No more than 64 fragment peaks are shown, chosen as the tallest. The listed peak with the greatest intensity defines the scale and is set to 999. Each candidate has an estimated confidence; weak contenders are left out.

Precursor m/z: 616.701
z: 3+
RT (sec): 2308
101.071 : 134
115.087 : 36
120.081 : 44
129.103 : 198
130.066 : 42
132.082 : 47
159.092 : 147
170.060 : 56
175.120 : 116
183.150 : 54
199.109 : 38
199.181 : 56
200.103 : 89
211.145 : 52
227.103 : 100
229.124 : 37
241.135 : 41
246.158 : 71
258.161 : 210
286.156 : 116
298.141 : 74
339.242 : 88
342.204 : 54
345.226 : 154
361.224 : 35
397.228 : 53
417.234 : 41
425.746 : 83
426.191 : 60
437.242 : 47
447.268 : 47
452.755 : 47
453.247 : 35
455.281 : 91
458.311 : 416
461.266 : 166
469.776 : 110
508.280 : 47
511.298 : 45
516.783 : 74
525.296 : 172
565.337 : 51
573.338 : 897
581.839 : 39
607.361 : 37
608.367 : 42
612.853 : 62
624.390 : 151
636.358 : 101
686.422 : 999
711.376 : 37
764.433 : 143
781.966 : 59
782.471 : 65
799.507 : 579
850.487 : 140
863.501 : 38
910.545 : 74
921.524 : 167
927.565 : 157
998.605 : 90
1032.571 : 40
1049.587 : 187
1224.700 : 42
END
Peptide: WVKPLPEAQLLDIVAR
Match confidence: 99%
Close rivals: none
Modifications: none | Elemental formula: C87H142N22O22 | Theoretical neutral mass: 1847.0669 Da | Matched intensity: 83% | Backbone bonds with an ion: 12 of 15 | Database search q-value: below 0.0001 | Protein match: 1-deoxy-D-xylulose-5-phosphate synthase (dxs, Q72CD3) | Taxon: Nitratidesulfovibrio vulgaris | Measured neutral mass: 1847.081 Da | Residues the ladder does not order: W1-V2, K3-L5
Peak annotations:
| m/z | ion |
|---|---|
| 101.071 | imm Q |
| 159.092 | imm W |
| 175.120 | y1 |
| 183.150 | int PL-CO |
| 199.109 | int PE-CO |
| 200.103 | int AQ |
| 211.145 | int PL |
| 227.103 | int PE |
| 246.158 | y2 |
| 258.161 | a2 |
| 286.156 | b2 |
| 298.141 | int PEA |
| 339.242 | int KPL |
| 342.204 | int LLD |
| 345.226 | y3 |
| 361.224 | b6^2 |
| 397.228 | b3-NH3 |
| 417.234 | b7-NH3^2 |
| 425.746 | b7^2 |
| 437.242 | int PLPE |
| 452.755 | b8-NH3^2 |
| 455.281 | y8-H2O^2 |
| 458.311 | y4 |
| 461.266 | b8^2 |
| 508.280 | int PLPEA |
| 516.783 | b9-NH3^2 |
| 525.296 | b9^2 |
| 573.338 | y5 |
| 581.839 | b10^2 |
| 607.361 | b5-NH3 |
| 612.853 | y11^2 |
| 624.390 | b5 |
| 686.422 | y6 |
| 781.966 | y14^2 |
| 782.471 | y14^2 13C |
| 799.507 | y7 |
| 850.487 | b7 |
| 910.545 | y8-NH3 |
| 921.524 | b8 |
| 927.565 | y8 |
| 998.605 | y9 |
| 1049.587 | b9 |
| 1224.700 | y11 |

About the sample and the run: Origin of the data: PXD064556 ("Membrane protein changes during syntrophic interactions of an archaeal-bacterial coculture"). Species listed for the study: Nitratidesulfovibrio vulgaris str. Hildenborough and Methanococcus maripaludis S2. Sample conditions: material: whole cells; medium: CCMA medium, anaerobic, 37 °C; time: stationary phase. Protease: trypsin. Spectra were acquired by HCD fragmentation; the instrument was Orbitrap Exploris 480.